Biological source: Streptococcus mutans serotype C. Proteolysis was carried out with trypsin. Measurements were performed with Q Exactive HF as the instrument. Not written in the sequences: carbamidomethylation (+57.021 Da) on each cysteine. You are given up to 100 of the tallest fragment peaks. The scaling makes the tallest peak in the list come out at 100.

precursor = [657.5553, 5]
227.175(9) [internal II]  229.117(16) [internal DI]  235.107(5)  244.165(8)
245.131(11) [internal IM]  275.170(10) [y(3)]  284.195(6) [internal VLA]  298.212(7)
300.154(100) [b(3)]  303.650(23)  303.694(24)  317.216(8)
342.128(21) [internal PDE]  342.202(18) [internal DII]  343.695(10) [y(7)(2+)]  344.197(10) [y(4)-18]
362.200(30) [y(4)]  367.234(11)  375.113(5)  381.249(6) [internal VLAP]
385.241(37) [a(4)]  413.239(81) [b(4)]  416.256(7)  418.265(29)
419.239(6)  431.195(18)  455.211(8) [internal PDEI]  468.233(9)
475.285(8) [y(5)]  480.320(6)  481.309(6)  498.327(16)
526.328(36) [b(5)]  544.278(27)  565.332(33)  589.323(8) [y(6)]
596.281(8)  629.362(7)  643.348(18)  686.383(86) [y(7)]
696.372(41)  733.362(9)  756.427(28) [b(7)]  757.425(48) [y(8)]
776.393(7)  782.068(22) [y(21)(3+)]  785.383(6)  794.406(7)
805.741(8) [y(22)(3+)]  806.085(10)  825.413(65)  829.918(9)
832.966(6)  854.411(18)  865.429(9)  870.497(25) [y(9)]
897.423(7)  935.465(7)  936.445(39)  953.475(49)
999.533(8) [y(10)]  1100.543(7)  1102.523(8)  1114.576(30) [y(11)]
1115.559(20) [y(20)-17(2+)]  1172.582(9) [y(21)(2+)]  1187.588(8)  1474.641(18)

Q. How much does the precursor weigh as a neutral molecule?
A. 3282.740 Da, which is the difference m/z − 1.00728 multiplied by 5.

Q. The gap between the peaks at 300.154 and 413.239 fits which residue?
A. The difference is 113.085, which corresponds to leucine or isoleucine (L/I), residue mass 113.084.

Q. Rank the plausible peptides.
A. LADIIMVLAPDEIQKDIYKDEIAPNLSAGK
Estimated confidence: high
Probable second peptide in the scan: LAITVDGDSFQEMFTGIK/3 at m/z 658.00, with 298.212: b(3); 317.216: y(3); 418.265: y(4); 498.327: b(5); 565.332: y(5); 696.372: y(6); 825.413: y(7); 953.475: y(8); 1100.543: y(9); 1474.641: y(13)